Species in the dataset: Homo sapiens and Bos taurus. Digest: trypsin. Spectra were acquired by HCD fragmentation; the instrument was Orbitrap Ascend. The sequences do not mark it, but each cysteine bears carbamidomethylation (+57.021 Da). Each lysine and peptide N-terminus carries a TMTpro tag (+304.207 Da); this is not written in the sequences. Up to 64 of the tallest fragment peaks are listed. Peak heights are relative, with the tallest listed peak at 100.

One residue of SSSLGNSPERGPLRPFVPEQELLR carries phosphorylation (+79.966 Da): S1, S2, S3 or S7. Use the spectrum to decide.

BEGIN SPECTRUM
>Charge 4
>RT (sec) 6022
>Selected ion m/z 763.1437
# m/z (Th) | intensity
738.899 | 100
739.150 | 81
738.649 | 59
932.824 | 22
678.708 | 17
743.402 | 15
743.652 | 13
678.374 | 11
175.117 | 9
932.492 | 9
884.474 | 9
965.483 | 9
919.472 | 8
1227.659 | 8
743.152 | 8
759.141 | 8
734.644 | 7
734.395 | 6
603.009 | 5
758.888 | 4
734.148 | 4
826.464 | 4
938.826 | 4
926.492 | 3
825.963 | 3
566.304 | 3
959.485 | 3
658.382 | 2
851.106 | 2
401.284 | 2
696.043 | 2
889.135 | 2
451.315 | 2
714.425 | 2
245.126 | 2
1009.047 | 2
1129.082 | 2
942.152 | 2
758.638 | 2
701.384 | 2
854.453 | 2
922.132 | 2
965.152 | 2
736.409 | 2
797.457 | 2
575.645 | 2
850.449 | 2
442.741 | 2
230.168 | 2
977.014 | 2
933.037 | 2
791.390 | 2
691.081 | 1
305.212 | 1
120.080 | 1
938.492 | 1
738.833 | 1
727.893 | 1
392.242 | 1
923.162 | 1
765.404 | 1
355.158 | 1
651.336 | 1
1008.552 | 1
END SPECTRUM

The peptide is SSSLGNS(+79.97)PERGPLRPFVPEQELLR, with the modification on S7. Fits S7, not S3: b3 at 566.304, b5 at 736.409 and b6 at 850.449. It is S7, and not S2, that fits b3 at 566.304, b5 at 736.409 and b6 at 850.449. For b3 at 566.304, b5 at 736.409 and b6 at 850.449, S7 gives a match and placement on S1 gives none.

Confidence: firm
Fragment assignments:
738.899 prec-H3PO4(4+)+i
739.150 prec-H3PO4(4+)+2i
738.649 prec-H3PO4(4+)
678.708 y17(3+)+i
678.374 y17(3+)
175.117 y1
884.474 y7
919.472 b7-H3PO4
1227.659 y10
759.141 prec-NH3(4+)+i
603.009 y15(3+)
758.888 prec-NH3(4+)
826.464 y14(2+)+i
825.963 y14(2+)
566.304 b3
658.382 y5
401.284 y3
1009.047 y17-NH3(2+)+i
758.638 prec-H2O(4+)
736.409 b5
797.457 y13(2+)
850.449 b6
442.741 y7(2+)
305.212 intact tag
120.080 Imm-F
392.242 b1
355.158 int PEQ
651.336 b10-H3PO4(2+)
1008.552 y17-NH3(2+)